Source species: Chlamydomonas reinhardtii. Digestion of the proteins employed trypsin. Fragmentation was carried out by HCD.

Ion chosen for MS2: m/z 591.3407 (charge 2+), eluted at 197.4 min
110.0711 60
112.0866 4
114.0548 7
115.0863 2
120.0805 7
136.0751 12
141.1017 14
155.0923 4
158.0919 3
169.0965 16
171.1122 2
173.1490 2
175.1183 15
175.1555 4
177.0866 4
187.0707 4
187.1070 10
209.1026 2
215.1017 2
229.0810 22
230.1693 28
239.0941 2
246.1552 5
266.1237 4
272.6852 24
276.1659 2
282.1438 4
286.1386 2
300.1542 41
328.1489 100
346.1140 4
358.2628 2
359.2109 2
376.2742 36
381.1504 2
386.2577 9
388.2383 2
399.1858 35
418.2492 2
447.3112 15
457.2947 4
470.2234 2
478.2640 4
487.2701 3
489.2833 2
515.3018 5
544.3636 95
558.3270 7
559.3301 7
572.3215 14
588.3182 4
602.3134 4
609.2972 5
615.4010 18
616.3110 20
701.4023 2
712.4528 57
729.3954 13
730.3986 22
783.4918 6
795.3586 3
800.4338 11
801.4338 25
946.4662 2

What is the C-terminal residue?
K, lysine.

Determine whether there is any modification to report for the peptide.
Yes, report acetylation on the N-terminus and a TMT 6/10/11-plex tag on K10.

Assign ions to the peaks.
m/z 114.0548: b1
m/z 141.1017: internal-AP-CO
m/z 169.0965: internal-AP
m/z 171.1122: internal-VA
m/z 187.1070: internal-DV-CO
m/z 215.1017: internal-DV
m/z 229.0810: b2
m/z 230.1693: tag ion
m/z 286.1386: internal-DVA
m/z 300.1542: a3
m/z 328.1489: b3
m/z 358.2628: y1-H2O
m/z 376.2742: y1
m/z 399.1858: b4
m/z 447.3112: y2
m/z 470.2234: b5
m/z 544.3636: y3
m/z 615.4010: y4
m/z 712.4528: y5
m/z 783.4918: y6

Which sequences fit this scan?
[Acetyl]-ADVAAPAPAK[TMT6plex]
How sure: 0.99

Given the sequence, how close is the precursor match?
The error is +1.2 ppm, given a calculated m/z of 591.3400.

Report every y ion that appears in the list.
y1, y2, y3, y4, y5 and y6.